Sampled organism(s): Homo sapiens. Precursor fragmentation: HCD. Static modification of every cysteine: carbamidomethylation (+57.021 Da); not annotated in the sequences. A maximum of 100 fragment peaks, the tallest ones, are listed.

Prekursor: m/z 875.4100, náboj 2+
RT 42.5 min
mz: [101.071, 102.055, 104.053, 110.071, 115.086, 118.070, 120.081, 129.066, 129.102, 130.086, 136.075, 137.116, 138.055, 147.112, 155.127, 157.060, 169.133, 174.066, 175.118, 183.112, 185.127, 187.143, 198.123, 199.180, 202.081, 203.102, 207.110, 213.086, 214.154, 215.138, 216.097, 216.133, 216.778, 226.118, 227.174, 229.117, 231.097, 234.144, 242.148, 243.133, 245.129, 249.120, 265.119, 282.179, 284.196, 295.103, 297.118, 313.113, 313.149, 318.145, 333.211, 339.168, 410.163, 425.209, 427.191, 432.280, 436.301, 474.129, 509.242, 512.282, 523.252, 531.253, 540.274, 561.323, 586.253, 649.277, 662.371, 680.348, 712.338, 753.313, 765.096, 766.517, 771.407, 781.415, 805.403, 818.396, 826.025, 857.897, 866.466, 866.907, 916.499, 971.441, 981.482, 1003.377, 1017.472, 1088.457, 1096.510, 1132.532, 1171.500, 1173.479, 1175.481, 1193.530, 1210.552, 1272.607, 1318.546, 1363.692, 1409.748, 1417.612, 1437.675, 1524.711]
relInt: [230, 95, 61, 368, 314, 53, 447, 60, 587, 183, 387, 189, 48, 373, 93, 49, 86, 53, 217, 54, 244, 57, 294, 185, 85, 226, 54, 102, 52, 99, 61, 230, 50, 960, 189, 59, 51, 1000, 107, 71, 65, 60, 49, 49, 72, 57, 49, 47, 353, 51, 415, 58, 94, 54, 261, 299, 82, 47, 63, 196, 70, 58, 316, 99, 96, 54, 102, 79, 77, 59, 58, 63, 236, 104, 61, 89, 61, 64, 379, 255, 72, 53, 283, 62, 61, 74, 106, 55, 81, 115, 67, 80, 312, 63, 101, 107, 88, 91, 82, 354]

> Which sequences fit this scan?
PQSNLNDDGFTEVVSK (90%)

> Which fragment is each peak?
y2 at 234.144 | b2 at 226.118 | y1-H2O at 129.102 | immonium F at 120.081 | y3 at 333.211 | y1 at 147.112 | y14 at 1524.711 | b3 at 313.149 | b5 at 540.274 | y11 at 1210.552 | y4 at 432.280 | a2 at 198.123 | y9 at 981.482 | b4 at 427.191 | precursor-NH3(2+) at 866.907 | immonium Q at 101.071 | y2-H2O at 216.133 | int TE-CO at 203.102 | a5 at 512.282 | y1-NH3 at 130.086 | y10 at 1096.510 | int TE-H2O at 213.086 | y6 at 662.371 | b12 at 1318.546 | y5 at 561.323 | immonium E at 102.055 | b4-NH3 at 410.163 | b13 at 1417.612 | int SN at 202.081 | y13 at 1437.675 | b11-H2O at 1171.500 | y11-NH3 at 1193.530 | b10 at 1088.457 | b5-NH3 at 523.252 | int QS at 216.097 | int FT at 249.120 | int EV at 229.117 | int TE at 231.097

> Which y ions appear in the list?
y1, y2, y3, y4, y5, y6, y9, y10, y11, y13 and y14.

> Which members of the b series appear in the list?
b2, b3, b4, b5, b10, b12 and b13.